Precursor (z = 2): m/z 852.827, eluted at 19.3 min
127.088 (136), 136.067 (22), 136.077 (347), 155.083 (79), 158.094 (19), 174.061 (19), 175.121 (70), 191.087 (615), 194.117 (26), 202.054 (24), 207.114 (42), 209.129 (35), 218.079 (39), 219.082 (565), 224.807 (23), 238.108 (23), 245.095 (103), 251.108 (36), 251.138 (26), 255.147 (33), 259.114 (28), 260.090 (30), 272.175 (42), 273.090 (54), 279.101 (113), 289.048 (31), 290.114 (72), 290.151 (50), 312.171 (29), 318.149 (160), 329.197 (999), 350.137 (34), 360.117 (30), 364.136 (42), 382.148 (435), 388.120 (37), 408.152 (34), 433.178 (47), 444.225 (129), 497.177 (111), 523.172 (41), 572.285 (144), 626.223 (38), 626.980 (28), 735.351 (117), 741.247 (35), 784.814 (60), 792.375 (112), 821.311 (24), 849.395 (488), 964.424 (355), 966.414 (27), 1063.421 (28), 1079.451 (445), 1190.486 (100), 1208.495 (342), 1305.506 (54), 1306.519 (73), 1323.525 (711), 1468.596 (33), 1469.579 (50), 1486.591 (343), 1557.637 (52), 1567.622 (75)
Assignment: M[Oxidation]AYDEDDGGYQDGPR
Conf.: 99%
Molecular formula: C69H97N19O30S; Monoisotopic mass: 1703.6369 Da; Matched intensity: 86%; Backbone bonds with an ion: 14 of 14; Source protein: DnaJ-like-2, isoform A (Droj2, Q9VFV9); Location: 382-396; Neutral mass: 1703.639 Da; Order not shown by the fragments: none
Peak assignments:
329.197	y3
1323.525	y12
191.087	a2
219.082	b2
849.395	y8
1079.451	y10
382.148	b3
964.424	y9
136.077	immonium Y
1486.591	y13
1208.495	y11
318.149	b3-CH4SO
572.285	y5
444.225	y4
735.351	y6
279.101	internal YD
792.375	y7
497.177	b4
1190.486	y11-H2O
155.083	b2-CH4SO
1306.519	y12-H2O iso1
175.121	y1
1305.506	y12-H2O
1557.637	y14
433.178	b4-CH4SO
364.136	b3-H2O
272.175	y2
523.172	internal YDED
626.223	b5
251.108	internal YD-CO
741.247	b6
350.137	internal AYD
255.147	y2-NH3
312.171	y3-NH3
158.094	y1-NH3

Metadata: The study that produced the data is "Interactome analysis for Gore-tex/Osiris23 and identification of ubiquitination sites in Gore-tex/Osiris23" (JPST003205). The analysed material came from Drosophila melanogaster. Sample conditions: strain: Schneider 2 (S2) cells; material: cultured cells; medium: Sf-900II serum-free medium. For digestion, trypsin was used.